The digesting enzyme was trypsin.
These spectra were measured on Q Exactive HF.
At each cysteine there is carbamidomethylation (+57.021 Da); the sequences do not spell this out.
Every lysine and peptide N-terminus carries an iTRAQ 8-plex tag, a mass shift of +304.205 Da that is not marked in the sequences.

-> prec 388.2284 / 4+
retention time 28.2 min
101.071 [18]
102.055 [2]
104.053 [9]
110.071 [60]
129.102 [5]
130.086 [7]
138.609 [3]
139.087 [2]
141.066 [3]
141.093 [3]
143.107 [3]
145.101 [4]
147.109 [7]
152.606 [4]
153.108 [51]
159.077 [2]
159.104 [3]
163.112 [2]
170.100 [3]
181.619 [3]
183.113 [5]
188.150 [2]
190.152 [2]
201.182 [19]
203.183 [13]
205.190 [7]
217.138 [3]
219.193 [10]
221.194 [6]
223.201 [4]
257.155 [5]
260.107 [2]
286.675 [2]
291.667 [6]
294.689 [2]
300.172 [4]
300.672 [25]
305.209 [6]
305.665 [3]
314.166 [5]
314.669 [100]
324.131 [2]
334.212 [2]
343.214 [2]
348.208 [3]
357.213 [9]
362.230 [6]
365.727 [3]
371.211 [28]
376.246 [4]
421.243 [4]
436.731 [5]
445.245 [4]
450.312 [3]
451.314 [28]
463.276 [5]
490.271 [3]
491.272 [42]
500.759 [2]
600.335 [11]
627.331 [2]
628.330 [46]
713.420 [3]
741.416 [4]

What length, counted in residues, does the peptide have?
It has 8 residues.

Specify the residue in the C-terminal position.
Lysine, K.

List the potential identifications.
GEHIMQVK
Confidence: 0.99

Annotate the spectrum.
101.071 → immonium Q
102.055 → immonium E
104.053 → immonium M
110.071 → immonium H
305.209 → intact tag
305.665 → b3-H2O++
314.669 → b3++
362.230 → b1
371.211 → b4++
436.731 → b5++
451.314 → y1
463.276 → a2
491.272 → b2
500.759 → b6++
600.335 → a3
628.330 → b3
713.420 → a4
741.416 → b4

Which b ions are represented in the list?
b1, b2, b3, b4, b5 and b6.

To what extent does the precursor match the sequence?
Calculated m/z 388.2300 implies an error of -4.0 ppm.